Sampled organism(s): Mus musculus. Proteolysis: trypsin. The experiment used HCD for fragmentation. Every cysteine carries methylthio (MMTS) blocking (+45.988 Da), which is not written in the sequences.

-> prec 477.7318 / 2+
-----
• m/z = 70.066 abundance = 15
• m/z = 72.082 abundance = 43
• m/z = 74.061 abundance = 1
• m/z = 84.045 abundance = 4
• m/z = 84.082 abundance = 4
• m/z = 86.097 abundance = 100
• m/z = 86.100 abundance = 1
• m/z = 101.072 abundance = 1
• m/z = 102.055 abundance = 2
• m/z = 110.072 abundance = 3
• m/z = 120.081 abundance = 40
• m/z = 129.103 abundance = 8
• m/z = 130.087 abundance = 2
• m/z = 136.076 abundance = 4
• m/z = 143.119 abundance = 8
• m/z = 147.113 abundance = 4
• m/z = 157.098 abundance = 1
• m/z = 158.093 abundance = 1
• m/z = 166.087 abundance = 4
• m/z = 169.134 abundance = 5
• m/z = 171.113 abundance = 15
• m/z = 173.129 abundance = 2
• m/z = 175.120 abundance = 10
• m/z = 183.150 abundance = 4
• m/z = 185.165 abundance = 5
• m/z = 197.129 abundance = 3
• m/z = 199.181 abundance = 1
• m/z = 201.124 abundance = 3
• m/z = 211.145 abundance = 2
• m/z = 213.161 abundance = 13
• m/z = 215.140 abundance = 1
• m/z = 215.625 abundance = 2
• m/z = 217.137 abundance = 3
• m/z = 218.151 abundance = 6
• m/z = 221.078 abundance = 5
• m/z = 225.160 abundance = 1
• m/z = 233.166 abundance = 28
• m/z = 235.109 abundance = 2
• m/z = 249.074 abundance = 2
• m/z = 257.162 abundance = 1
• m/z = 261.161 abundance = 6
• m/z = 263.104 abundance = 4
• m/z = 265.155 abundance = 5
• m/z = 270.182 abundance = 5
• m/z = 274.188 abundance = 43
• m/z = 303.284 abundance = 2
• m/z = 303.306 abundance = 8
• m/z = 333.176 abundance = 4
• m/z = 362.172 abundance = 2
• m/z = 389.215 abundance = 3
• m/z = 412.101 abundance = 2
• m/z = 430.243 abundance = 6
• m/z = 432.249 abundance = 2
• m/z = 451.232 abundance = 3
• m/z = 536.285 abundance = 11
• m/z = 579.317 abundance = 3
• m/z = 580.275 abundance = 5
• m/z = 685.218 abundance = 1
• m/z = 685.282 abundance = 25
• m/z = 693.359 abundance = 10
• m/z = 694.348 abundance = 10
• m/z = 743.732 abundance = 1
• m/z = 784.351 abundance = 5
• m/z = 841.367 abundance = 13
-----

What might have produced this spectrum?
LGVCFDVR
Conf.: 0.99
Lower-ranked matches: none found

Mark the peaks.
175.12 y1, 274.19 y2, 389.22 y3, 536.29 y4, 685.28 y5, 784.35 y6, 841.37 y7, 171.11 b2, 270.18 b3, 158.09 y1-NH3, 257.16 y2-NH3, 143.12 a2, 129.10 int(GV-CO), 157.10 int(GV), 221.08 int(VC-CO), 235.11 int(FD-CO), 249.07 int(VC), 263.10 int(FD), 362.17 int(FDV), 412.10 int(CFD), 72.08 immonium V, 86.10 immonium L/I, 120.08 immonium F

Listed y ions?
y1, y2, y3, y4, y5, y6 and y7.

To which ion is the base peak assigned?
Identity of m/z 86.097: immonium L/I - the immonium ion of leucine or isoleucine.